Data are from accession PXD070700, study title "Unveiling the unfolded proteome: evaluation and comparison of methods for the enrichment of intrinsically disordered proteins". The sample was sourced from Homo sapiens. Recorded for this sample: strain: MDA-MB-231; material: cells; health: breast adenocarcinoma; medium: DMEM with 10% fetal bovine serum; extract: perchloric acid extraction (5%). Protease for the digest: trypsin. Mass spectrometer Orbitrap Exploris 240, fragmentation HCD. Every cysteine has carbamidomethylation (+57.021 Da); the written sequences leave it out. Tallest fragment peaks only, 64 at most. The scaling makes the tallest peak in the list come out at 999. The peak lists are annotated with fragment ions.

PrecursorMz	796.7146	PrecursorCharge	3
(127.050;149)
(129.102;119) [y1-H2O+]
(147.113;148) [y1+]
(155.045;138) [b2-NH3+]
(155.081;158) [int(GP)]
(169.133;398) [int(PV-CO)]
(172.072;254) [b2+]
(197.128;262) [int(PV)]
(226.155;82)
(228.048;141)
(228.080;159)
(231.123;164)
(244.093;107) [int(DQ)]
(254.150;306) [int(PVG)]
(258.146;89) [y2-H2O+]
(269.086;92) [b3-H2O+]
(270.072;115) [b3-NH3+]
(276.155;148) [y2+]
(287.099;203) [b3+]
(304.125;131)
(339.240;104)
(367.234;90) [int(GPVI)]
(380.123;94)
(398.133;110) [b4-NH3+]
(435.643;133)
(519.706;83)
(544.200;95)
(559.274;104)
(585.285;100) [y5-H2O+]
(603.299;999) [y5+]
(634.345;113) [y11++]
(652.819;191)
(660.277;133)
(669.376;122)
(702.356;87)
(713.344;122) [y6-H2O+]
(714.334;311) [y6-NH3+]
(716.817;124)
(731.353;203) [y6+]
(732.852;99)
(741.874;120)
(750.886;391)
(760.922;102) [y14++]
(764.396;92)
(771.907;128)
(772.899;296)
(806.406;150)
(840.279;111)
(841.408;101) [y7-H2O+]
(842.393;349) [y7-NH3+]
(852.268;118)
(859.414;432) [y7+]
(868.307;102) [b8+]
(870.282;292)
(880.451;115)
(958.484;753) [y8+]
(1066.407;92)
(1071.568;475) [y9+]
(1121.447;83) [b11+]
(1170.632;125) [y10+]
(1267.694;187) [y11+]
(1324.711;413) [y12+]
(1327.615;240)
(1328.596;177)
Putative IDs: {"GNDQESSQPVGPVIVQQPTEEK and a sodium ion in place of a proton (+21.982 Da), position not fixed by the fragments": "fairly confident"}
Protein match: P antigen family member 5 (PAGE5, Q96GU1)
Protein's organism: Homo sapiens
Neutral mass: 2387.122 Da